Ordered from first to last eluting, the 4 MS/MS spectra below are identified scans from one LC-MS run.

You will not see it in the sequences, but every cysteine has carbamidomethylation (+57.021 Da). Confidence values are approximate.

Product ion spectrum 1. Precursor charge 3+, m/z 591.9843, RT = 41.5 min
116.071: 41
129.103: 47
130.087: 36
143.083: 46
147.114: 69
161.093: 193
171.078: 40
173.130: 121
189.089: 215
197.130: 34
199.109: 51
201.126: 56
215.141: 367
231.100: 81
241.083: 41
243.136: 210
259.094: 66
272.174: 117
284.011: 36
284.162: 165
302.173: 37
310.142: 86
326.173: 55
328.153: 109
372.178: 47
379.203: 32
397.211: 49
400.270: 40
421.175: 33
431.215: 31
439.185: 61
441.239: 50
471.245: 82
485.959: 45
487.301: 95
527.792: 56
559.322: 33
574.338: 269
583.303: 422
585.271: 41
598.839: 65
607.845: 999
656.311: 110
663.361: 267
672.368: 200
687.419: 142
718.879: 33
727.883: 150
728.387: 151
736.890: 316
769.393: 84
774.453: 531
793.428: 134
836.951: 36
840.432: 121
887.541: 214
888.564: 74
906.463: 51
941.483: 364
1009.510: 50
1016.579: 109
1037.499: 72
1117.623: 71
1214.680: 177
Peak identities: 272.174 y2, 400.270 y3, 487.301 y4, 574.338 y5, 687.419 y6, 774.453 y7, 887.541 y8, 1016.579 y9, 1117.623 y10, 559.322 y10++, 1214.680 y11, 607.845 y11++, 672.368 y12++, 736.890 y13++, 793.428 y14++, 836.951 y15++, 189.089 b2, 302.173 b3, 431.215 b4, 598.839 y11-H2O++, 663.361 y12-H2O++, 727.883 y13-H2O++, 171.078 b2-H2O, 284.162 b3-H2O, 161.093 a2, 173.130 int. SI-CO, 199.109 int. PT, 201.126 int. SI, 215.141 int. IQ[Deamidated]-CO, 231.100 int. TE, 241.083 int. Q[Deamidated]E-H2O, 243.136 int. IQ[Deamidated], 259.094 int. Q[Deamidated]E, 310.142 int. EPT-H2O, 328.153 int. EPT, 372.178 int. IQ[Deamidated]E, 441.239 int. PTEI, 728.387 y13-H2O++ 13C
Rank 1: TSIQ[Deamidated]EPTEISLSSKPR, confident, 99%

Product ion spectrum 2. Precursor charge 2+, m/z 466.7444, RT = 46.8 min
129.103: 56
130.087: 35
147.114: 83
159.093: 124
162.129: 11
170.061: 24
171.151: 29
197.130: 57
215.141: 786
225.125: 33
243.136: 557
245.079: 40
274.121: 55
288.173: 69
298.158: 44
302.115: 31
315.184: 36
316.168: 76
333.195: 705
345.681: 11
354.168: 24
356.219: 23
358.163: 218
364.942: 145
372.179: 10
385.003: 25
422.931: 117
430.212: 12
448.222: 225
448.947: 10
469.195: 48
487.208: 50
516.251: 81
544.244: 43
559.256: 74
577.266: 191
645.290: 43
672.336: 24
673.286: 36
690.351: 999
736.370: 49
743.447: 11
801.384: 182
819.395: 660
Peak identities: 147.114 y1, 333.195 y2, 448.222 y3, 577.266 y4, 690.351 y5, 345.681 y5++, 819.395 y6, 243.136 b2, 356.219 b3, 129.103 y1-H2O, 130.087 y1-NH3, 315.184 y2-H2O, 316.168 y2-NH3, 430.212 y3-H2O, 559.256 y4-H2O, 672.336 y5-H2O, 801.384 y6-H2O, 225.125 b2-H2O, 215.141 a2, 245.079 int. ED, 274.121 int. DW-CO, 302.115 int. DW, 354.168 int. ELE-H2O, 358.163 int. LED, 372.179 int. ELE, 487.208 int. ELED, 544.244 int. LEDW, 159.093 immonium W
Rank 1: IELEDWK, confident, 99%

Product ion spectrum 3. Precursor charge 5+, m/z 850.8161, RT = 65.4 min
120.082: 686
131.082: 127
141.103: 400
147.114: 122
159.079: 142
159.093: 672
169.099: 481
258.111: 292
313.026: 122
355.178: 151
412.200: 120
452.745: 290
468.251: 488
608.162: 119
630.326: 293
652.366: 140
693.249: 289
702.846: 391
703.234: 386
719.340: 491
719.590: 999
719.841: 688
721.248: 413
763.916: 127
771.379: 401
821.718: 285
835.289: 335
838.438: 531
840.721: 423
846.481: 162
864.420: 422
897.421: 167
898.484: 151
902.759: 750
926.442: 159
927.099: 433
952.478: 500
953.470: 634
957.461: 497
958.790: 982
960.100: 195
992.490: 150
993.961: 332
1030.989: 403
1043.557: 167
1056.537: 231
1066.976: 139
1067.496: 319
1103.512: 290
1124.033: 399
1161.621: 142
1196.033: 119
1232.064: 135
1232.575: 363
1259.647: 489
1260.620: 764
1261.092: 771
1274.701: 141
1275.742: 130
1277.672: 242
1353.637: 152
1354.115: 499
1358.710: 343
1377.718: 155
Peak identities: 452.745 y7++, 702.846 y11++, 771.379 y12++, 864.420 y13++, 957.461 y14++, 1030.989 y15++, 1124.033 y16++, 1232.064 y18++, 821.718 y18+++, 840.721 y19+++, 1353.637 y20++, 902.759 y20+++, 926.442 y21+++, 958.790 y22+++, 1043.557 b9, 1277.672 b11, 1259.647 b11-H2O, 630.326 b11-H2O++, 1358.710 b12-H2O, 763.916 b14-H2O++, 355.178 int. PAW, 412.200 int. PAWG, 120.082 immonium F, 159.093 immonium W, 1232.575 y18++ 13C
Rank 1: FGVFIHWGVFSVPAWGSEWFWWHWQGEGRPQYQR, probable, 90%

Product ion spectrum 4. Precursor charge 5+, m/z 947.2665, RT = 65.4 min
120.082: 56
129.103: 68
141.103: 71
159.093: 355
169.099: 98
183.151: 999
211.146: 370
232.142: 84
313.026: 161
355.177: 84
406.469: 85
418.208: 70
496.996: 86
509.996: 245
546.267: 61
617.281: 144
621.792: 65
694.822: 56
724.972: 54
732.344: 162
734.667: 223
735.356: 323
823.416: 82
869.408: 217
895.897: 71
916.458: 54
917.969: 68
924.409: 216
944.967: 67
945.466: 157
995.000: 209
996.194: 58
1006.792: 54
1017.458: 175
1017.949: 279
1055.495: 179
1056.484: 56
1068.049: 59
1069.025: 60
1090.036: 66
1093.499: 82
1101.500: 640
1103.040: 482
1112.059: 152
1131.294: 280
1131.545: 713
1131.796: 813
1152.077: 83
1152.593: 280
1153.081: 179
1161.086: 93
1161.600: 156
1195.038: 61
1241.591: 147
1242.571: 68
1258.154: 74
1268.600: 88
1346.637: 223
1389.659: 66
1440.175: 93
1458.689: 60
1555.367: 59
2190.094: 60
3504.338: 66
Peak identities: 232.142 y2, 418.208 y4, 546.267 y5, 732.344 y6, 869.408 y7, 1055.495 y8, 694.822 y10++, 895.897 y13++, 924.409 y14++, 1017.458 y15++, 1101.500 y17++, 734.667 y17+++, 211.146 b2, 183.151 a2, 355.177 int. PAW, 617.281 int. PAWFD, 120.082 immonium F, 159.093 immonium W
Rank 1: PLPAWFDEAKFGVFIHWGVFSVPAWGSEWFWWHWQGEGR, probable, 90%

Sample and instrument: Sample origin: Homo sapiens. The digesting enzyme was trypsin. How were the ions fragmented? By HCD.